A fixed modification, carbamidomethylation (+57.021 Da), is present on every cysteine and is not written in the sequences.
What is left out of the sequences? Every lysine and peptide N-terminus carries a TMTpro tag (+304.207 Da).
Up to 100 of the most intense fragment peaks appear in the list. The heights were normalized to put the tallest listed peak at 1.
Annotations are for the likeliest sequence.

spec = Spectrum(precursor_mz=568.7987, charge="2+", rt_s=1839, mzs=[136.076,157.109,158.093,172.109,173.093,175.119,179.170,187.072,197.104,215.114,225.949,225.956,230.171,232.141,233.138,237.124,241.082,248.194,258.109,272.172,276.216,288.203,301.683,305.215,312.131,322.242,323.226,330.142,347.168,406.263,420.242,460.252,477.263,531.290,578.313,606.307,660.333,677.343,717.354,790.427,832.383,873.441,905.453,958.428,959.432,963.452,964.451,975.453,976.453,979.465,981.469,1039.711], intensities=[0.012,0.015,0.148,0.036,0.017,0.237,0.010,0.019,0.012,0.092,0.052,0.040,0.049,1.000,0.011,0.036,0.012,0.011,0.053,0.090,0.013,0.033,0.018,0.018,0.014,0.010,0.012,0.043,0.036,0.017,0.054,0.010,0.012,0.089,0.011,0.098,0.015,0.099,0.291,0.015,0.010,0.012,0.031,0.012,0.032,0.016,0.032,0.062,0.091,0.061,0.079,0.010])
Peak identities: 175.119 y1 +R, 232.141 y2 +G, 347.168 y3 +D, 460.252 y4 +I, 531.290 y5 +A, 660.333 y6 +E, 717.354 y7 +G, 420.242 b1 +D, 477.263 b2 +G, 606.307 b3 +E, 677.343 b4 +A, 790.427 b5 +I, 905.453 b6 +D, 157.109 y1-H2O, 158.093 y1-NH3, 215.114 y2-NH3, 330.142 y3-NH3, 578.313 a3, 187.072 GE internal, 258.109 GEA internal, 305.215 intact tag
Proposed sequence: DGEAIDGR [very high]
Mods: only the fixed ones | Intensity explained: 72% | Backbone bonds with an ion: 7 of 7 | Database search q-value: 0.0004 | From protein: IQ motif containing GTPase activating protein 2 (Iqgap2, A0A8I6AM38) | Taxon: Rattus norvegicus | Precursor neutral mass: 1135.583 Da | Order not shown by the fragments: none

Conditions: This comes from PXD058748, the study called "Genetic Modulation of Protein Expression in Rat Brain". The biological material was derived from Rattus norvegicus. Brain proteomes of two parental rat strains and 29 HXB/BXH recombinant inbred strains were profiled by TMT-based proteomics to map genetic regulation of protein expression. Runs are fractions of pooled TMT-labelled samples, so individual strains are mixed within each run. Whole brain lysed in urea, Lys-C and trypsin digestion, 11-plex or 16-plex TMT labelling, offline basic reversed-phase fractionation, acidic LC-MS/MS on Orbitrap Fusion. Sample conditions: material: whole brain. Proteins were proteolysed with trypsin. Peptides were fragmented with HCD and the spectra were recorded on Orbitrap Fusion.